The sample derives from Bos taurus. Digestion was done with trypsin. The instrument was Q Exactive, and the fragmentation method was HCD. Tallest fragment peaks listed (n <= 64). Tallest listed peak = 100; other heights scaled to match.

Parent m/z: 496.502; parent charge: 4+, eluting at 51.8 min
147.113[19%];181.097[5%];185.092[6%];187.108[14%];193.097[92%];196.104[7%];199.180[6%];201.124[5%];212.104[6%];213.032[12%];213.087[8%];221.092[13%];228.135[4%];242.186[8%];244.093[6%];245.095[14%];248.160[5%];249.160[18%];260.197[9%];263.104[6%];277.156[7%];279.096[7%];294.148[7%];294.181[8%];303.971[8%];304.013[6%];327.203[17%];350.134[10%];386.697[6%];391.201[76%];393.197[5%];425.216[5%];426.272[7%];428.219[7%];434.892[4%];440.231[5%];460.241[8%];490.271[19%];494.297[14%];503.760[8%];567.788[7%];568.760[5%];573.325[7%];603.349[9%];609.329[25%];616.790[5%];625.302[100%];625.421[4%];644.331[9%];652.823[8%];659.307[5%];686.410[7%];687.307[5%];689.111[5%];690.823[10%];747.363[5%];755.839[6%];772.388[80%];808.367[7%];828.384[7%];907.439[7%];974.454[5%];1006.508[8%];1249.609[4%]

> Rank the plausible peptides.
  LYEQHHVVQDMLVPM(ox)K 99%

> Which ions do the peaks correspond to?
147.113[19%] [y1+];181.097[5%] [unknown];185.092[6%] [unknown];187.108[14%] [unknown];193.097[92%] [unknown];196.104[7%] [y3++];199.180[6%] [unknown];201.124[5%] [unknown];212.104[6%] [unknown];213.032[12%] [unknown];213.087[8%] [unknown];221.092[13%] [unknown];228.135[4%] [unknown];242.186[8%] [unknown];244.093[6%] [unknown];245.095[14%] [unknown];248.160[5%] [unknown];249.160[18%] [a2+];260.197[9%] [unknown];263.104[6%] [unknown];277.156[7%] [b2+];279.096[7%] [unknown];294.148[7%] [y2+];294.181[8%] [unknown];303.971[8%] [unknown];304.013[6%] [unknown];327.203[17%] [y3-CH4SO+];350.134[10%] [unknown];386.697[6%] [unknown];391.201[76%] [y3+];393.197[5%] [unknown];425.216[5%] [y7++];426.272[7%] [y4-CH4SO+];428.219[7%] [unknown];434.892[4%] [unknown];440.231[5%] [unknown];460.241[8%] [unknown];490.271[19%] [y4+];494.297[14%] [unknown];503.760[8%] [b8++];567.788[7%] [b9++];568.760[5%] [unknown];573.325[7%] [unknown];603.349[9%] [y5+];609.329[25%] [unknown];616.790[5%] [b10-NH3++];625.302[100%] [b10++];625.421[4%] [unknown];644.331[9%] [unknown];652.823[8%] [unknown];659.307[5%] [unknown];686.410[7%] [unknown];687.307[5%] [unknown];689.111[5%] [unknown];690.823[10%] [b11++];747.363[5%] [b12++];755.839[6%] [unknown];772.388[80%] [unknown];808.367[7%] [b6+];828.384[7%] [unknown];907.439[7%] [b7+];974.454[5%] [unknown];1006.508[8%] [b8+];1249.609[4%] [b10+]

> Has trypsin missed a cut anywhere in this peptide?
No missed cleavages.

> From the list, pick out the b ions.
b2, b6, b7, b8, b9, b10, b11 and b12.

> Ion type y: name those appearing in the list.
y1, y2, y3, y4, y5 and y7.

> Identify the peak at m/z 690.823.
Identity of m/z 690.823: b11++ - the first 11 residues (LYEQHHVVQDM), charge 2+.